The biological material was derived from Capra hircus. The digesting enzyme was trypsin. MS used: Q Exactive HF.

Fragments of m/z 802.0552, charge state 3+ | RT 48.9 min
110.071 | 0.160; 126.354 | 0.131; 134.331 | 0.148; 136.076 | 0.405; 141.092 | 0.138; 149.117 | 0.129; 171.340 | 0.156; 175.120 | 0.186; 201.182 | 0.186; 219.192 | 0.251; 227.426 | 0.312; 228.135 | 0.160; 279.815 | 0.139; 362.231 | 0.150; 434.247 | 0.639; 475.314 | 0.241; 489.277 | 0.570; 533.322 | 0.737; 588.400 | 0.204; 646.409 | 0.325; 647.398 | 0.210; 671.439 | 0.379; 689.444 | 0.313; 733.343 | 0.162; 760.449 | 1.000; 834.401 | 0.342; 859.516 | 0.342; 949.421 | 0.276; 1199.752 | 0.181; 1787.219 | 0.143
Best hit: (+304.21)-EVLNVFGNDYDTEDGTGVR (secure, 99%)
Calculated monoisotopic mass: 2403.1497 Da | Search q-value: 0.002 | Neutral mass: 2403.144 Da
Fragment annotation: 760.45 is b_4, 533.32 is b_2, 434.25 is b_1, 489.28 is y_5, 136.08 is immonium Y, 834.40 is y_8, 859.52 is b_5, 646.41 is b_3, 949.42 is y_9, 175.12 is y_1, 733.34 is y_7, 228.14 is internal LN